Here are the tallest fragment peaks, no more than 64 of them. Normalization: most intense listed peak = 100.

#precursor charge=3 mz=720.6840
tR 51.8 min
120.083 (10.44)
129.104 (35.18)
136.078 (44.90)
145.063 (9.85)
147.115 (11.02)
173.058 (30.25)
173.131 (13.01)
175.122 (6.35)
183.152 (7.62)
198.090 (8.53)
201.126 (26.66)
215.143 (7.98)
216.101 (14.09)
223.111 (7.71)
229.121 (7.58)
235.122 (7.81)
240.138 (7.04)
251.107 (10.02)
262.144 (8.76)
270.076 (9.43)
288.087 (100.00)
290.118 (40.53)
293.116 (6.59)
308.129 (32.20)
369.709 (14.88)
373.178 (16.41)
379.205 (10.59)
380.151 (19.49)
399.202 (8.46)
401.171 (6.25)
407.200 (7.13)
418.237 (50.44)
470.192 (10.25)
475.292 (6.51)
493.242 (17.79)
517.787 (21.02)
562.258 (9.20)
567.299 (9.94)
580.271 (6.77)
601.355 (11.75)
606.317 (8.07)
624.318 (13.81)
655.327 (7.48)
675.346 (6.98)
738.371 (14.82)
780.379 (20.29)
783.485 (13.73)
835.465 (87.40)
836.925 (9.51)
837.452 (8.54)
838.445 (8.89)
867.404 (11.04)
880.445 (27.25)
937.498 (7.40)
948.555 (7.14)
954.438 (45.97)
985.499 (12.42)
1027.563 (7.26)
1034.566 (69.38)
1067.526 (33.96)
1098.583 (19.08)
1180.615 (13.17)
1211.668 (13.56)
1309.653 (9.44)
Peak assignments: 129.104 [y1-H2O]; 136.078 [imm. Y]; 145.063 [a2]; 147.115 [y1]; 173.058 [b2]; 262.144 [y2]; 270.076 [b3-H2O]; 288.087 [b3]; 373.178 [a4]; 380.151 [int SYE]; 399.202 [y3]; 401.171 [b4]; 470.192 [b5-H2O]; 567.299 [y5]; 606.317 [y6-H2O]; 624.318 [y6]; 655.327 [y12^2+]; 738.371 [y7]; 780.379 [y14^2+]; 836.925 [y15^2+]; 867.404 [y8]; 880.445 [y16^2+]; 954.438 [y9]; 985.499 [y18-H2O^2+]; 1067.526 [y10]; 1180.615 [y11]; 1309.653 [y12]
Putative peptide: DGDISISYEILSENGPAHDK
ID confidence: near certain, 99%
Next best: none in contention
Mods: none; Elemental formula: C92H142N24O36; Calculated mass: 2159.0019 Da; Bond coverage: 16 of 19; Species: Brochothrix thermosphacta; Neutral mass: 2159.030 Da
Likely interfering peptide: GSYVPVADTISGFK (2+, m/z 720.88): 308.129 [b3]; 407.200 [b4]; 838.445 [y8]; 1034.566 [y10]

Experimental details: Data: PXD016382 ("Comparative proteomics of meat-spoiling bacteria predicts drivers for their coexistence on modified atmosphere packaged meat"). The sample: material: bacterial cells; medium: meat simulation medium; time: exponential growth phase. The proteins were cleaved with trypsin. Acquisition: HCD on Q Exactive HF-X.